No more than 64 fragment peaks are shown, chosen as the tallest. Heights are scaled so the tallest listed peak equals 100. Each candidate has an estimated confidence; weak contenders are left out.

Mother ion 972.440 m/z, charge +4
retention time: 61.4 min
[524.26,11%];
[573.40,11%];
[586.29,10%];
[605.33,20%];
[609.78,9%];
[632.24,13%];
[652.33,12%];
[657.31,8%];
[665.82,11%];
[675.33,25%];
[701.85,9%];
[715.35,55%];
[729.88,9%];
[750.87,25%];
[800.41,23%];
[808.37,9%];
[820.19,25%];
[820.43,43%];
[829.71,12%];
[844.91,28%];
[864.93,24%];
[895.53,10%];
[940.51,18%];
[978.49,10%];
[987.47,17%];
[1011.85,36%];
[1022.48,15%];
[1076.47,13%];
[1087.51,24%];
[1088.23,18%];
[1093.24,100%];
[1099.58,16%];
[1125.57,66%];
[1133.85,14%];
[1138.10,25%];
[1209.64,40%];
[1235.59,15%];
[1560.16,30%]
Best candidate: C(+57.02)GSGPVHISGQHLVAVEEDAES(+79.97)EDEEEEDVKLLSI
Probability: 0.65
Other candidates: C(+57.02)GSGPVHISGQHLVAVEEDAESEDEEEEDVKLLS(+79.97)I - 0.25
Same sequence; the site is what is uncertain.
Fragment matches (top candidate): 573.40 (y5), 652.33 (y11^2), 657.31 (b13-NH3^2), 665.82 (b13^2), 715.35 (b14^2), 750.87 (b15^2), 800.41 (b16^2), 808.37 (b8), 864.93 (b17^2), 1022.48 (b20^2)

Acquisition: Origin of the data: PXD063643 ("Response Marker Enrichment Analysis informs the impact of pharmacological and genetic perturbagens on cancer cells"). The sample was taken from Homo sapiens. Conditions of this sample: strain: HL-60; material: acute myeloid leukaemia cell line cells; health: acute myeloid leukaemia; treatment: cytarabine; dose: 2 µM; time: 6 h; extract: phosphopeptide enrichment (TiO2). Peptides were generated by digestion with trypsin. Measured on Q Exactive.